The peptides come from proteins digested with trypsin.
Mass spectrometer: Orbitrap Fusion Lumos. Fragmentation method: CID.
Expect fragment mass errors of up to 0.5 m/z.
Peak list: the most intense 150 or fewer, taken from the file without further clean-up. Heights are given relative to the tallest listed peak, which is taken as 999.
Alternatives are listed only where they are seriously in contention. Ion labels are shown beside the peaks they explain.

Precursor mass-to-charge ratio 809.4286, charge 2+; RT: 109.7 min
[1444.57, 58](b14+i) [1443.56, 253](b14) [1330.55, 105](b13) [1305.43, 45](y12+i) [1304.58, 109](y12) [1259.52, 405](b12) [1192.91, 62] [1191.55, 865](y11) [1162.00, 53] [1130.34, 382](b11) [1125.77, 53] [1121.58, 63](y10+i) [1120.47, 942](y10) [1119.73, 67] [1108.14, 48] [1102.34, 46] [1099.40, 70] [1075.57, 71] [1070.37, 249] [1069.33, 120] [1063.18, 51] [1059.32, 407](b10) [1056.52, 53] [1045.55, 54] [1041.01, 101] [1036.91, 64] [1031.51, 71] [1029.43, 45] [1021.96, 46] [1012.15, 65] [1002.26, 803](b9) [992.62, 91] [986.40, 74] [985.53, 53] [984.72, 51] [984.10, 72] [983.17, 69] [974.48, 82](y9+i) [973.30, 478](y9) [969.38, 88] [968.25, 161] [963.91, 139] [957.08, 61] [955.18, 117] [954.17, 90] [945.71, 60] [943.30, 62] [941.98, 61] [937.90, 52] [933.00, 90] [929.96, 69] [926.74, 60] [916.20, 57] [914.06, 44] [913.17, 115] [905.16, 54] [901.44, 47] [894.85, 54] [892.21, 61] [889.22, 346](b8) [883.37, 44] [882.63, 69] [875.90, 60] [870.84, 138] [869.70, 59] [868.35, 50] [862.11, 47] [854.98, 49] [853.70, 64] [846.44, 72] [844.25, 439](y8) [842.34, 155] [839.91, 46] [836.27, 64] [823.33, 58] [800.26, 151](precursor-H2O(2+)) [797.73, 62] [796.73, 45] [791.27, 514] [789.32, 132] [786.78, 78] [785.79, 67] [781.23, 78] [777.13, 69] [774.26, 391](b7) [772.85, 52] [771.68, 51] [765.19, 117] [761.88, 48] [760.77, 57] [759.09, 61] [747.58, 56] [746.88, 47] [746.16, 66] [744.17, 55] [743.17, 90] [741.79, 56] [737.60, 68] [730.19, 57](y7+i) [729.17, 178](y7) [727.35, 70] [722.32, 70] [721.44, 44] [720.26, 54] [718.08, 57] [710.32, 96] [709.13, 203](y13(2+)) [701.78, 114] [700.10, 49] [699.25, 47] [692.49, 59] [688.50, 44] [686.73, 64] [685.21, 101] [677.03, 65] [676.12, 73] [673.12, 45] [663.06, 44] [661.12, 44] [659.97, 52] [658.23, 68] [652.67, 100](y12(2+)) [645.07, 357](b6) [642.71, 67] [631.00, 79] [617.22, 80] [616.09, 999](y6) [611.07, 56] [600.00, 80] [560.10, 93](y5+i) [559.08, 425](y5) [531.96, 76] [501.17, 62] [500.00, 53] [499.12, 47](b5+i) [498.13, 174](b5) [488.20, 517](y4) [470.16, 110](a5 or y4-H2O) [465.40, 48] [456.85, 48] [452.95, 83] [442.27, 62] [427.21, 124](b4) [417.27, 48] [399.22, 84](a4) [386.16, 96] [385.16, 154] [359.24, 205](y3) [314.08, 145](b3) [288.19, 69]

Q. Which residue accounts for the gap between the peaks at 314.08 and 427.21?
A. The separation is 113.13, consistent with leucine or isoleucine (L/I) at residue mass 113.08.

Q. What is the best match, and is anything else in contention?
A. AELIAFEDLGAEALR [99%]

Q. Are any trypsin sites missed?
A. No.

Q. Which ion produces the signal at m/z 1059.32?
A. m/z 1059.32 is b10: the first 10 residues (AELIAFEDLG), charge 1+.